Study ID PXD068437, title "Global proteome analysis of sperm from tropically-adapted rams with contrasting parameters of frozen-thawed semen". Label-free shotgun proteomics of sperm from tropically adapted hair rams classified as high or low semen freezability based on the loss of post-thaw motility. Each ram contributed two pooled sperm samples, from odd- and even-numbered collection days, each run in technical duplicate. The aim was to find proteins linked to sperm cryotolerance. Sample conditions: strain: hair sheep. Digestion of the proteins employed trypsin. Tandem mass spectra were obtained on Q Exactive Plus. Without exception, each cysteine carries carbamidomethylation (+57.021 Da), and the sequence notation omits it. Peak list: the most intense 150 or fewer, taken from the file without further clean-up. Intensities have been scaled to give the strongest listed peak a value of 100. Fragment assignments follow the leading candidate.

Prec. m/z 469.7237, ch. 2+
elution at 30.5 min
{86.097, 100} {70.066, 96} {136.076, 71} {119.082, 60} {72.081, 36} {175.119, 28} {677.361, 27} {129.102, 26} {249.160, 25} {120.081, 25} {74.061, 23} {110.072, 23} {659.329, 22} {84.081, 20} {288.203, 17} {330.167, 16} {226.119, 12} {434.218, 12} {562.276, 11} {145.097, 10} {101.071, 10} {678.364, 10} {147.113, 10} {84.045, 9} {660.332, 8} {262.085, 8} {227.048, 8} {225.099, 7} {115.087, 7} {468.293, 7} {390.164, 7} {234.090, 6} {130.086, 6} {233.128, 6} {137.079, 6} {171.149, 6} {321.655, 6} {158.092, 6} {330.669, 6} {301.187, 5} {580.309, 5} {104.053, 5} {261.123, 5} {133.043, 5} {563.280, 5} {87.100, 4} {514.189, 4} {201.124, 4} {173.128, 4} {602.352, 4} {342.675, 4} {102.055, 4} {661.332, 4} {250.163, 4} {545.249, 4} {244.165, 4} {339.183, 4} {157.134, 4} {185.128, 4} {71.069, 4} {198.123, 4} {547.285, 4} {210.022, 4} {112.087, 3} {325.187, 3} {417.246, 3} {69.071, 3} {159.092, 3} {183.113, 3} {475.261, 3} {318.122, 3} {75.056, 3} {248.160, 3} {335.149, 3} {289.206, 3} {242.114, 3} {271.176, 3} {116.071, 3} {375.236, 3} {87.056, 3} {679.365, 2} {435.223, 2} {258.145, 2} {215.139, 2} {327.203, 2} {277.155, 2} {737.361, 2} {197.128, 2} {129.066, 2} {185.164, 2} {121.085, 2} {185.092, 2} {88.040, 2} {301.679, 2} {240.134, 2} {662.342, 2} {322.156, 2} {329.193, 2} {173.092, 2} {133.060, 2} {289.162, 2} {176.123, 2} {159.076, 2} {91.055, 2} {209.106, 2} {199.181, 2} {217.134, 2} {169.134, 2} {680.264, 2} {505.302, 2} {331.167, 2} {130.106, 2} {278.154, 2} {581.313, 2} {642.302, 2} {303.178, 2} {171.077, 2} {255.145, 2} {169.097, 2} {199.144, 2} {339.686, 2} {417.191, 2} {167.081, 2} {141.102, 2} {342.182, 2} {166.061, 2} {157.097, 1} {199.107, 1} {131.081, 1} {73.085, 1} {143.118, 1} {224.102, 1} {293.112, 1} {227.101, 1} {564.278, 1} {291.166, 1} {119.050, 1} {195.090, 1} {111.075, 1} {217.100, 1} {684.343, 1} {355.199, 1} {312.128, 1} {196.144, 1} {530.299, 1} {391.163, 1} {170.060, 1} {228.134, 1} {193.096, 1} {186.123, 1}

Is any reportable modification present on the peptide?
No modification to report.

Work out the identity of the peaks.
mz,ion
175.119,y1 +R
288.203,y2 +I
417.246,y3 +E
580.309,y4 +Y
677.361,y5 +P
339.183,y5 2+
262.085,b2 +TC
158.092,y1-NH3
271.176,y2-NH3
74.061,a1
234.090,a2
233.128,int PY-CO
261.123,int PY
293.112,int YE
390.164,int PYE
70.066,immonium P
84.045,immonium E-H2O
86.097,immonium L/I
102.055,immonium E
112.087,immonium R-NH3
133.043,immonium C(cam)
136.076,immonium Y
71.069,immonium P iso1
87.100,immonium L/I iso1
137.079,immonium Y iso1
176.123,y1 iso1
289.206,y2 iso1
339.686,y5 2+ iso1
581.313,y4 iso1
678.364,y5 iso1
679.365,y5 iso2

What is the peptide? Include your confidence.
TCPYEIR
Posterior probability: 99%

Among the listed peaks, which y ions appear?
y1, y2, y3, y4 and y5.

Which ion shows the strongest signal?
m/z 86.097 is assigned as immonium L/I, that is, the immonium ion of leucine or isoleucine.

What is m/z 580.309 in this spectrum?
mz=580.309; ion=y4; description=the last 4 residues (YEIR), charge 1+